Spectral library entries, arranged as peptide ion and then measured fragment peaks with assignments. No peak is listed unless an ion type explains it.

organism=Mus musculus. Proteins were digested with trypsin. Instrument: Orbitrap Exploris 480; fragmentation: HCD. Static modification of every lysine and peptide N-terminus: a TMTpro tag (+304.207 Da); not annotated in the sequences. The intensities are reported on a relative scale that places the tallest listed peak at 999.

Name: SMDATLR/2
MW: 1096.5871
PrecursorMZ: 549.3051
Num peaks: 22
158.093 96 y1-NH3+
175.120 769 y1+
271.178 81 y2-NH3+
288.205 51 y2+
305.216 61 tag ion
372.226 42 y3-NH3+
389.253 44 y3+
392.249 67 b1+
442.280 79 y4-H2O+
443.264 35 y4-NH3+
460.291 999 y4+
523.290 53 b2+
540.300 32 precursor-H2O++
558.291 36 y5-NH3+
575.318 47 y5+
638.319 383 b3+
681.360 27 a4+
706.359 43 y6+
709.356 246 b4+
782.408 42 a5+
792.394 137 b5-H2O+
810.404 240 b5+
Reliability: confident